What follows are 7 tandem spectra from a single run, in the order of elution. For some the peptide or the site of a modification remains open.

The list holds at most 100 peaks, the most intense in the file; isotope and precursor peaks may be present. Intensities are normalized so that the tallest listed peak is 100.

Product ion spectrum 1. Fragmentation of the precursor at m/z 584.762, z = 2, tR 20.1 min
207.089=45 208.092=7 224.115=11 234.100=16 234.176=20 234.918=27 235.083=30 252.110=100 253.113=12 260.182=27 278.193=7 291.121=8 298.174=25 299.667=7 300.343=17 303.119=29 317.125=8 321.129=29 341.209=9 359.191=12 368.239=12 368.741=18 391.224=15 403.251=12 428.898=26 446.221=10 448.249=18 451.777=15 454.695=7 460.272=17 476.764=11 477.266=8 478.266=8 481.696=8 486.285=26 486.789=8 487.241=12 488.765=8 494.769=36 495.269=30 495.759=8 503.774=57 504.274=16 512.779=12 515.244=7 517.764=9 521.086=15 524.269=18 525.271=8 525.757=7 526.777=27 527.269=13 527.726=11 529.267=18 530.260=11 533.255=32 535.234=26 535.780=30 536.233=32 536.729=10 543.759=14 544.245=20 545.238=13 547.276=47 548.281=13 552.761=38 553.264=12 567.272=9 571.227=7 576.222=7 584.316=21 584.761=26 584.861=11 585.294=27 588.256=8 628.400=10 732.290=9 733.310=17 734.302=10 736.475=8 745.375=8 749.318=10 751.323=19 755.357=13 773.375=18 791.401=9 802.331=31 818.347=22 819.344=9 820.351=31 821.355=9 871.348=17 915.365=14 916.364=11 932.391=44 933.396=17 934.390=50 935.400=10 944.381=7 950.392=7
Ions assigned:
y2+ +M(ox)K(+4) 298.174
y4+ +PE 524.269
b2+ +R(+6)P 260.182
b3+ +M 391.224
b7+ 871.348
y2-CH4SO+ 234.176
y4-CH4SO+ 460.272
b5-H3PO4+ 547.276
b7-H3PO4+ 773.375
precursor-CH4SO++ 552.761
precursor++ 584.761
y4+ isotope 525.271
b5-H3PO4+ isotope 548.281
precursor-CH4SO++ isotope 553.264
Peptide: R(+6)PMSS(ph)PEM(ox)K(+4)
Estimated probability: 0.30
Lower-ranked matches: R(+6)PMS(ph)SPEM(ox)K(+4) (confidence 0.15)

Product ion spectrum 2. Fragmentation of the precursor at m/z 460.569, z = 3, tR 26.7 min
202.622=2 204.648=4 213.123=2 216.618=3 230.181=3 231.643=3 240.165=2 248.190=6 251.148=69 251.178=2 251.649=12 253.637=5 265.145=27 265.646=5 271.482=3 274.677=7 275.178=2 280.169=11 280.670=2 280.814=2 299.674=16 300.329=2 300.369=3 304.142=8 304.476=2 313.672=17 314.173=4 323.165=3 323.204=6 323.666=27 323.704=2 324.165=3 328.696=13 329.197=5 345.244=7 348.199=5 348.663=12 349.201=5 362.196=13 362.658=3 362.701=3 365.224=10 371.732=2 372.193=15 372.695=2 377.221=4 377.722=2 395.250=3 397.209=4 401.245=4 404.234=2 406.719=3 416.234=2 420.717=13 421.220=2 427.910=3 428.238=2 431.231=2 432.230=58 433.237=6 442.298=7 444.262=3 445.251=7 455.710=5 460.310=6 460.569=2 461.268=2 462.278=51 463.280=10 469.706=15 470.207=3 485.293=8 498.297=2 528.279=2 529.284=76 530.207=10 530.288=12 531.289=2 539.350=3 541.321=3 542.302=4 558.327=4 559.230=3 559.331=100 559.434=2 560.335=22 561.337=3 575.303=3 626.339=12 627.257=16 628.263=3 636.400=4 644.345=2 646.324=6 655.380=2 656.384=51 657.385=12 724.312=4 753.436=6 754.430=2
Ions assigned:
y3+ +PSR(+6) 365.224
y4+ +P 462.278
y4++ 231.643
y5+ +P 559.331
y5++ 280.169
y6+ +P 656.384
y6++ 328.696
y7+ +P 753.436
y7++ 377.221
b4+ 530.207
b5+ +P 627.257
b6+ +P 724.312
b6++ 362.658
y2-NH3+ 251.148
y3-NH3+ 348.199
y4-H2O+ 444.262
y4-NH3+ 445.251
y5-H2O+ 541.321
y5-NH3+ 542.302
b4-H3PO4+ 432.230
b4-H3PO4++ 216.618
b5-H3PO4+ 529.284
b5-H3PO4++ 265.145
b6-H3PO4+ 626.339
b6-H3PO4++ 313.672
b7-H3PO4++ 362.196
precursor-H3PO4+++ 427.910
precursor+++ 460.569
b5-H3PO4++ isotope 265.646
y5++ isotope 280.670
b6-H3PO4++ isotope 314.173
y6++ isotope 329.197
b7-H3PO4++ isotope 362.701
y7++ isotope 377.722
b4-H3PO4+ isotope 433.237
y4+ isotope 463.280
b5-H3PO4+ isotope 530.288
b5-H3PO4+ 2nd isotope 531.289
y5+ isotope 560.335
y5+ 2nd isotope 561.337
b5+ isotope 628.263
y6+ isotope 657.385
Peptide: R(+6)EGT(ph)PPPPPPSR(+6)
Estimated probability: 0.99
Lower-ranked matches: none
Modifications: a heavy SILAC label on R1, phosphorylation on T4 and a heavy SILAC label on R12
Calculated monoisotopic mass: 1378.6797 Da
Backbone bonds with an ion: 6 of 11
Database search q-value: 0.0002
Source protein: Nuclear receptor corepressor 2 (NCOR2, Q9Y618)

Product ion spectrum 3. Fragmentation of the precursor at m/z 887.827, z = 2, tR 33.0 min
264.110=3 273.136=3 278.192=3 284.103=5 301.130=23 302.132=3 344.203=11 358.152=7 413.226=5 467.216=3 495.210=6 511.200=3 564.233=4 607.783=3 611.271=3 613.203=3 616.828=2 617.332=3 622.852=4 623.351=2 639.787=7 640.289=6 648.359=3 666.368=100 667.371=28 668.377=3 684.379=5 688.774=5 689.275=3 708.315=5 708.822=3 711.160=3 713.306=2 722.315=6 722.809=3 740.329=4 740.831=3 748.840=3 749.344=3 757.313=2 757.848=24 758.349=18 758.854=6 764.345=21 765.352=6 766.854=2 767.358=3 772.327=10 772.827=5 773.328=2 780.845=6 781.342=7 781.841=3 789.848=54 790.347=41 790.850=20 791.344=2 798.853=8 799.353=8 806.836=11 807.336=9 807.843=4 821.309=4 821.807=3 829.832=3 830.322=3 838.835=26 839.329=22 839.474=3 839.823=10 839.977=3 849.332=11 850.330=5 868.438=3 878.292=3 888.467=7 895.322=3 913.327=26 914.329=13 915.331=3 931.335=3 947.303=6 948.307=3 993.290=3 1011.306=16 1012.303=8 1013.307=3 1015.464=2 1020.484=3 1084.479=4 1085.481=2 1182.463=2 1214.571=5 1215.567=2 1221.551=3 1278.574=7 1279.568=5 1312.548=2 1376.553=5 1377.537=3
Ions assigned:
y2+ +YR(+6) 344.203
y3+ +S(ph) 511.200
y6+ +PGV 764.345
b2+ +YH 301.130
b3+ +G 358.152
b4+ +H 495.210
b8+ 1011.306
y3-H3PO4+ 413.226
y6-H3PO4+ 666.368
y9-H3PO4+ 1015.464
y10-H3PO4+ 1182.463
y12-H3PO4+ 1376.553
y12-H3PO4++ 688.774
b5-H3PO4+ 564.233
b8-H3PO4+ 913.327
b8-CH4SO+ 947.303
b8-H2O+ 993.290
a2+ 273.136
a4+ 467.216
precursor-H3PO4++ 838.835
b2+ isotope 302.132
y6-H3PO4+ isotope 667.371
y6-H3PO4+ 2nd isotope 668.377
y12-H3PO4++ isotope 689.275
y6+ isotope 765.352
b8-H3PO4+ isotope 914.329
b8-H3PO4+ 2nd isotope 915.331
b8-CH4SO+ isotope 948.307
b8+ isotope 1012.303
b8+ 2nd isotope 1013.307
Peptide: YHGHS(ph)M(ox)SDPGVS(ph)YR(+6)
Estimated probability: 0.98
Lower-ranked matches: none
Modifications: phosphorylation on S5, oxidation on M6, phosphorylation on S12 and a heavy SILAC label on R14
Calculated monoisotopic mass: 1773.6315 Da
Backbone bonds with an ion: 6 of 13
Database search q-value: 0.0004

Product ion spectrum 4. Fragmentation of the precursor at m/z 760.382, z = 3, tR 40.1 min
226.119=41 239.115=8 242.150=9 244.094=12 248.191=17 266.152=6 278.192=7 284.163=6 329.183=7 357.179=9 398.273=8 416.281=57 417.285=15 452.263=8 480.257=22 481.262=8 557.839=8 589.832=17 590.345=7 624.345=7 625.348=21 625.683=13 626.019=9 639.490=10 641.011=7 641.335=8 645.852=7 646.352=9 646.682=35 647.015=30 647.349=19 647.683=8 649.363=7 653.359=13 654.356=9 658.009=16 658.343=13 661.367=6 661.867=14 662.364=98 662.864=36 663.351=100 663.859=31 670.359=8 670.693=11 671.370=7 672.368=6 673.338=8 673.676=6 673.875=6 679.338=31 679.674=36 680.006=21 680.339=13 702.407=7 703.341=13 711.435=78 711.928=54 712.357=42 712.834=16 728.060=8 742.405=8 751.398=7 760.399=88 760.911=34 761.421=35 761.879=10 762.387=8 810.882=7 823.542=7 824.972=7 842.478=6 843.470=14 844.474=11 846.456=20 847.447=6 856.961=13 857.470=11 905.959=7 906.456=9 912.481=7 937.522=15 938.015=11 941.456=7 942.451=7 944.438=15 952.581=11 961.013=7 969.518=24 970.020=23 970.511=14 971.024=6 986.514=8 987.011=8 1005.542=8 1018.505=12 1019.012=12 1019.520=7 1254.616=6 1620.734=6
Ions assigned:
y4+ 416.281
y10++ 589.832
y11++ +S(ph) 673.338
y15++ 905.959
y17++ +PQ 1018.505
y17+++ 679.338
y4-H2O+ 398.273
y10-CH4SO++ 557.839
y11-H3PO4++ 624.345
y11-CH4SO++ 641.335
y12-H3PO4++ 673.875
y13-H3PO4++ 742.405
y15-H3PO4++ 856.961
y17-H3PO4++ 969.518
y17-CH4SO++ 986.514
b3-H2O+ 226.119
y4+ isotope 417.285
y17+++ isotope 679.674
y17+++ 2nd isotope 680.006
y17+++ 3rd isotope 680.339
y15-H3PO4++ isotope 857.470
y15++ isotope 906.456
y17-H3PO4++ isotope 970.020
y17-CH4SO++ isotope 987.011
y17++ isotope 1019.012
y17++ 2nd isotope 1019.520
Peptide: ATAPQTQHVS(ph)PM(ox)R(+6)QVEPPAK(+4)
Estimated probability: 0.90
Lower-ranked matches: none
Modifications: phosphorylation on S10, oxidation on M12, a heavy SILAC label on R13 and a SILAC label on K20
Calculated monoisotopic mass: 2278.1175 Da
Backbone bonds with an ion: 5 of 19
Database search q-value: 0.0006
Source protein: Elongation factor 1-delta (EEF1D, P29692)

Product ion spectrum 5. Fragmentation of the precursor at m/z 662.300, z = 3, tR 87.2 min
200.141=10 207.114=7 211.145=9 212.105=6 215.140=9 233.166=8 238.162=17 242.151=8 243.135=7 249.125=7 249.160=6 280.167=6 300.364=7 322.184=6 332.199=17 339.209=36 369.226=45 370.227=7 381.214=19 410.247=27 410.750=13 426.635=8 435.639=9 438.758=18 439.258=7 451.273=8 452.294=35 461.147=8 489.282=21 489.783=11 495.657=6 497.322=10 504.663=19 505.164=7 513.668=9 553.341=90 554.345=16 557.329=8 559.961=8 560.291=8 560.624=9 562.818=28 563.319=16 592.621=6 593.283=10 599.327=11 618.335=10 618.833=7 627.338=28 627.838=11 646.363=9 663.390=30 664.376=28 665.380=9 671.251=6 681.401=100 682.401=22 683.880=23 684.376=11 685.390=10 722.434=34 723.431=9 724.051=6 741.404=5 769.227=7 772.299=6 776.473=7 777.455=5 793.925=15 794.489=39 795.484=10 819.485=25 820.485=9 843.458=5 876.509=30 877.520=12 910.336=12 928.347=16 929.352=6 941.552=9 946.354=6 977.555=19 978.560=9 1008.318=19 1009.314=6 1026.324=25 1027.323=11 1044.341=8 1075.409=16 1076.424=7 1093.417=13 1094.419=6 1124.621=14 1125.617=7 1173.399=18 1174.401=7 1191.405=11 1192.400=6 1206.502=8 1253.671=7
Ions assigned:
y2+ +GR(+6) 238.162
y3+ +T 339.209
y4+ +L 452.294
y5+ +T 553.341
y6+ +Q 681.401
y7+ +L 794.489
y8+ +F 941.552
b6+ 769.227
b7++ +T 435.639
b9+ +SS 1044.341
b10+ +F 1191.405
y3-NH3+ 322.184
y6-NH3+ 664.376
y6-H2O++ 332.199
y7-H2O+ 776.473
y7-NH3+ 777.455
b6-H3PO4+ 671.251
b7-H3PO4+ 772.299
b7-H2O++ 426.635
b9-H3PO4+ 946.354
b9-H2O+ 1026.324
b9-H2O++ 513.668
b10-H3PO4+ 1093.417
b10-H2O+ 1173.399
b11-H3PO4+ 1206.502
int(TL) 215.140
int(LQ) 242.151
y5+ isotope 554.345
y6-NH3+ isotope 665.380
y6+ isotope 682.401
b9-H2O+ isotope 1027.323
b10-H3PO4+ isotope 1094.419
b10-H2O+ isotope 1174.401
b10+ isotope 1192.400
Peptide: M(ox)S(ph)SHTETSSFLQTLTGR(+6)
Estimated probability: 0.45
Lower-ranked matches: M(ox)SS(ph)HTETSSFLQTLTGR(+6) (confidence 0.40); M(ox)SSHT(ph)ETSSFLQTLTGR(+6) (confidence 0.15)
Source protein: Dedicator of cytokinesis protein 7 (DOCK7, Q96N67)

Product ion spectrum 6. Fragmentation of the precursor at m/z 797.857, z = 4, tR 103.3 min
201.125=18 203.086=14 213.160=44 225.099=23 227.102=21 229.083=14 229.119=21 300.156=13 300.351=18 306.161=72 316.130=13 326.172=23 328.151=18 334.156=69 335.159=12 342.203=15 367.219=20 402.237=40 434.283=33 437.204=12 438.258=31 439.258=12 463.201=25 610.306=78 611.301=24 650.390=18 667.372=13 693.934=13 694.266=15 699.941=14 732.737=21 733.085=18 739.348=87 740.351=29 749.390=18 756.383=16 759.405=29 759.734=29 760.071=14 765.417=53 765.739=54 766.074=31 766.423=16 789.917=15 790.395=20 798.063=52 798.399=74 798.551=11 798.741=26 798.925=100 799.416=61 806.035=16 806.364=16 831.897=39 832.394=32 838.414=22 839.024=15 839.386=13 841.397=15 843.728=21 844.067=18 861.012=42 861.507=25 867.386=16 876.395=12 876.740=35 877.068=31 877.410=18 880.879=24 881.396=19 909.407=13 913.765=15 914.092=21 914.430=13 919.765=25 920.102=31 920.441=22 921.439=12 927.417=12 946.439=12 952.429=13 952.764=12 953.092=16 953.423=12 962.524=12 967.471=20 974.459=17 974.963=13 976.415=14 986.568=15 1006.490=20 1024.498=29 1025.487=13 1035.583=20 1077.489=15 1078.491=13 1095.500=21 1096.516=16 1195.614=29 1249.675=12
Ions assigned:
y5+ 650.390
y6+ +D 765.417
y8+ +DS 967.471
y9+ +G 1024.498
y15++ 880.879
y23+++ 876.395
y24+++ +V 909.407
y25+++ +E 952.429
b2+ +FW 334.156
b3+ +E 463.201
y9-H2O+ 1006.490
y15-H3PO4++ 831.897
y18-H3PO4++ 974.459
a2+ 306.161
int(IDP) 326.172
int(EVI) 342.203
b2+ isotope 335.159
y6+ isotope 766.423
y15-H3PO4++ isotope 832.394
y25+++ isotope 952.764
y25+++ 2nd isotope 953.092
y25+++ 3rd isotope 953.423
y18-H3PO4++ isotope 974.963
Peptide: FWEVISDEHGIDPT(ph)GTYHGDSDLQLDR(+6)
Estimated probability: 0.55
Lower-ranked matches: FWEVISDEHGIDPTGT(ph)YHGDSDLQLDR(+6) (confidence 0.35)
Source protein: Tubulin beta chain (TUBB, P07437)

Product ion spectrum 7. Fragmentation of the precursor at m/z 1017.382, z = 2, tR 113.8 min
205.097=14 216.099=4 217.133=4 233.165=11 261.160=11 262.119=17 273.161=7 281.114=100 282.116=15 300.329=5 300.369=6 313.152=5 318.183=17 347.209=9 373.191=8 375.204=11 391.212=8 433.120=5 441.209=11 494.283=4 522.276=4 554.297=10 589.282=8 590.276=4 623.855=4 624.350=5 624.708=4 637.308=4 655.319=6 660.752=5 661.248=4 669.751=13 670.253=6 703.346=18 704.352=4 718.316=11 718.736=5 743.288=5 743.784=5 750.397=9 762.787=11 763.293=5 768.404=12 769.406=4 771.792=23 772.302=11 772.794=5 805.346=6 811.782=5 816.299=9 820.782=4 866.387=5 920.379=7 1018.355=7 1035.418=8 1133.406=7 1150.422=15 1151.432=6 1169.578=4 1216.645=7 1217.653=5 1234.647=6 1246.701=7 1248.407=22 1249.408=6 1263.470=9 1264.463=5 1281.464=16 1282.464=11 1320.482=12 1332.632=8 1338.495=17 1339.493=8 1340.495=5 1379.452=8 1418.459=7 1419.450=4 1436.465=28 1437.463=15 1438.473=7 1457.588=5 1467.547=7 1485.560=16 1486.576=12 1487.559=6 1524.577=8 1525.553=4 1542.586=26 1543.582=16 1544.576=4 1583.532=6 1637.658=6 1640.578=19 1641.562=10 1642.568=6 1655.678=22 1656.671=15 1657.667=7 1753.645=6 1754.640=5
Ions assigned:
y2+ +FD 281.114
y6+ 655.319
b3+ +K(+4)EE 391.212
b6+ +S(ph)EE 816.299
b10+ 1248.407
b10++ 624.708
b11+ +M 1379.452
b12+ +G 1436.465
b12++ 718.736
b13+ +F 1583.532
b14+ +G 1640.578
b14++ 820.782
b15+ +L 1753.645
y6-H2O+ 637.308
b5-H3PO4+ 589.282
b6-H3PO4+ 718.316
b7-H3PO4+ 805.346
b8-H3PO4+ 920.379
b9-H3PO4+ 1035.418
b10-H3PO4+ 1150.422
b11-H3PO4+ 1281.464
b12-H3PO4+ 1338.495
b12-H2O+ 1418.459
b12-H3PO4++ 669.751
b13-H3PO4+ 1485.560
b13-H3PO4++ 743.288
b14-H3PO4+ 1542.586
b14-H3PO4++ 771.792
b14-H2O++ 811.782
b15-H3PO4+ 1655.678
int(GF) 205.097
int(LF-CO) 233.165
int(LF) 261.160
int(GFG) 262.119
int(FGL) 318.183
int(GFGL) 375.204
int(SDDD) 433.120
y2+ isotope 282.116
b12-H3PO4++ isotope 670.253
b13-H3PO4++ isotope 743.784
b10-H3PO4+ isotope 1151.432
b10+ isotope 1249.408
b11-H3PO4+ isotope 1282.464
b12-H3PO4+ isotope 1339.493
b12-H3PO4+ 2nd isotope 1340.495
b12+ isotope 1437.463
b12+ 2nd isotope 1438.473
b14-H3PO4+ isotope 1543.582
b14-H3PO4+ 2nd isotope 1544.576
b15-H3PO4+ isotope 1656.671
b15-H3PO4+ 2nd isotope 1657.667
b15+ isotope 1754.640
Peptide: K(+4)EES(ph)EESDDDMGFGLFD
Estimated probability: 0.95
Lower-ranked matches: none
Modifications: a SILAC label on K1 and phosphorylation on S4
Calculated monoisotopic mass: 2032.7435 Da
Backbone bonds with an ion: 8 of 16
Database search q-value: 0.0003

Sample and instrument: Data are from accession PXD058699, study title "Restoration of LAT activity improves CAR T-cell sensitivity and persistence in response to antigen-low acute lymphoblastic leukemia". Organism(s): Homo sapiens. SDS/TCEP lysis, SP3 digestion with Lys-C/trypsin, TiO2 then Fe-NTA phosphopeptide enrichment, high-pH C18 fractionation into 12 concatenated fractions; SILAC (light/medium/heavy) analysed on Q Exactive HF-X. Recorded for this sample: strain: Jurkat (CD22BBz CAR clone) co-incubated with NALM6; material: cells; time: 15 min co-incubation; extract: phosphopeptides (TiO2 and Fe-NTA enrichment); fraction: high pH fraction 11. Enzyme used for proteolysis: trypsin. Fragmentation by HCD; spectra measured on Q Exactive HF-X.